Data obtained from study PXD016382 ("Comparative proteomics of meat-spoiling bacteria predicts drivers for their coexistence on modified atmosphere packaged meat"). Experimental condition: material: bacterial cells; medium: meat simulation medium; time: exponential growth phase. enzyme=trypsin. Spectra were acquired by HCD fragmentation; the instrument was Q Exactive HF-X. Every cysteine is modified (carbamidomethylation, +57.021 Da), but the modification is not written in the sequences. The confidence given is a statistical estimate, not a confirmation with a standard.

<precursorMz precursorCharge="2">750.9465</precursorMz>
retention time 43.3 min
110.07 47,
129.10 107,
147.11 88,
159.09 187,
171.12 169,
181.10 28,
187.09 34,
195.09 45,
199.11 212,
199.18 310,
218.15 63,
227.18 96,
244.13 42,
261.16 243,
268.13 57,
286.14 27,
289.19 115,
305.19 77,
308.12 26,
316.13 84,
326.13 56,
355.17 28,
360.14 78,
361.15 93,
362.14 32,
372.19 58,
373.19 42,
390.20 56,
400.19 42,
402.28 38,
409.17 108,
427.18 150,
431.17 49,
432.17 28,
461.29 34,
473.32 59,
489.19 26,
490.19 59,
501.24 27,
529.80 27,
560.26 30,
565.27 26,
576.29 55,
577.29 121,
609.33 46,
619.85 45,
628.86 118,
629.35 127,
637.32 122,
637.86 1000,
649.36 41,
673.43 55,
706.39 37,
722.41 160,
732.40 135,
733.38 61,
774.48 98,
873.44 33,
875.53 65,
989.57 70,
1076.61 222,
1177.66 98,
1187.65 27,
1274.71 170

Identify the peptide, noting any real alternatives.
LIPTSNTTTVAIAAK (confidence 99%)

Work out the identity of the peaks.
y1-H2O at 129.10; y1 at 147.11; internal VA at 171.12; internal PT-H2O at 181.10; internal PT at 199.11; a2 at 199.18; y2 at 218.15; b2 at 227.18; internal PTS-H2O at 268.13; internal PTS at 286.14; y3 at 289.19; internal PTSN at 400.19; y4 at 402.28; y5 at 473.32; internal PTSNT at 501.24; y11-H2O²⁺ at 529.80; y13-H2O²⁺ at 628.86; y13-NH3²⁺ at 629.35; y13²⁺ at 637.86; y7 at 673.43; y8 at 774.48; y9 at 875.53; y10 at 989.57; y11 at 1076.61; y12 at 1177.66; y13 at 1274.71

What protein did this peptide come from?
Beta sliding clamp (dnaN, A0A2X0S664, Brochothrix thermosphacta), residues 255 to 269; it is shared, with other genes numbering 1.

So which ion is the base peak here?
That peak, m/z 637.86, is y13²⁺: the last 13 residues (PTSNTTTVAIAAK), charge 2+.